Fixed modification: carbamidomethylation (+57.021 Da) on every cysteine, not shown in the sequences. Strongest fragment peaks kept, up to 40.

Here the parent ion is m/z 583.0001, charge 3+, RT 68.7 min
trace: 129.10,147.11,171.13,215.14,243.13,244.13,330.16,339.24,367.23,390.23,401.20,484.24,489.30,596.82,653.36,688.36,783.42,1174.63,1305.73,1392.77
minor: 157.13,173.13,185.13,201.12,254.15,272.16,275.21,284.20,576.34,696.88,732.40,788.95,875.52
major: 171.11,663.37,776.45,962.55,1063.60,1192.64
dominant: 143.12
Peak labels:
147.11 y(1)
275.21 y(2)
390.23 y(3)
489.30 y(4)
576.34 y(5)
663.37 y(6)
776.45 y(7)
875.52 y(8)
962.55 y(9)
1063.60 y(10)
1192.64 y(11)
596.82 y(11)++
1305.73 y(12)
653.36 y(12)++
1392.77 y(13)
696.88 y(13)++
732.40 y(14)++
788.95 y(15)++
171.11 b(2)
284.20 b(3)
129.10 y(1)-H2O
1174.63 y(11)-H2O
143.12 a(2)
157.13 int. LA-CO
173.13 int. SL-CO
185.13 int. LA
201.12 int. SL
215.14 int. LE-CO
243.13 int. LE
244.13 int. DK
254.15 int. LAS-H2O
272.16 int. LAS
330.16 int. SLE
401.20 int. ASLE
What it could be: {"AVLASLETSVLSSVDKK": "near certain"}
Chemical formula: C76H135N19O27
Precursor mass error: +0.6 ppm
Matched intensity: 95%
Stretches of unproven order: A1-V2

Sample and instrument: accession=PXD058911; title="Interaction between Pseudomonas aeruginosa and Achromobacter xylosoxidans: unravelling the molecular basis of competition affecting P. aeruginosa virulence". Species in the dataset: Pseudomonas aeruginosa and Achromobacter xylosoxidans. The study examines how interaction with Achromobacter xylosoxidans reduces the virulence of Pseudomonas aeruginosa, using label-free proteomics. The sample was digested using trypsin. Instrument = Q Exactive HF.